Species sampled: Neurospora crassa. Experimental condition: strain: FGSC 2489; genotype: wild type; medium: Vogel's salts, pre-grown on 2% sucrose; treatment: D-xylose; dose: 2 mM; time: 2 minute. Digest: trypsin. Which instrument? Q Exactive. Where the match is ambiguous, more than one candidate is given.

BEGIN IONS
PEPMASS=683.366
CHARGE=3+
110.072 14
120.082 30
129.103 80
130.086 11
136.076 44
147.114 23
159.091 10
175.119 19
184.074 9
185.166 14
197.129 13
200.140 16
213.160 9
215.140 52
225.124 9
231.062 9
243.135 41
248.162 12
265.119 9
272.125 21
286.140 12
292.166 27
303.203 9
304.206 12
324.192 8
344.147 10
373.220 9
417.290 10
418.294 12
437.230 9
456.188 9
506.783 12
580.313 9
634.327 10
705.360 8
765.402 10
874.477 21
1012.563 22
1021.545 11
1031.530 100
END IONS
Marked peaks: 175.12 [y1+ +R]; 373.22 [y3+ +PT]; 634.33 [y5+ +NF]; 705.36 [y6+ +A]; 1031.53 [y10+]; 580.31 [y11++ +K]; 243.14 [b2+ +EL]; 225.12 [b2-H2O+]; 324.19 [b3-H2O+]; 215.14 [a2+]; 185.17 [internal LV-CO]; 213.16 [internal LV]; 272.13 [internal DGV]; 286.14 [internal IDG]; 292.17 [internal YK]; 120.08 [immonium F]; 136.08 [immonium Y]
Ranking:
1) ELVIDGVYKPSAAANFPTR 90%
Modifications: none
Monoisotopic mass: 2047.0738 Da
Matched intensity: 54%
Organism: Neurospora crassa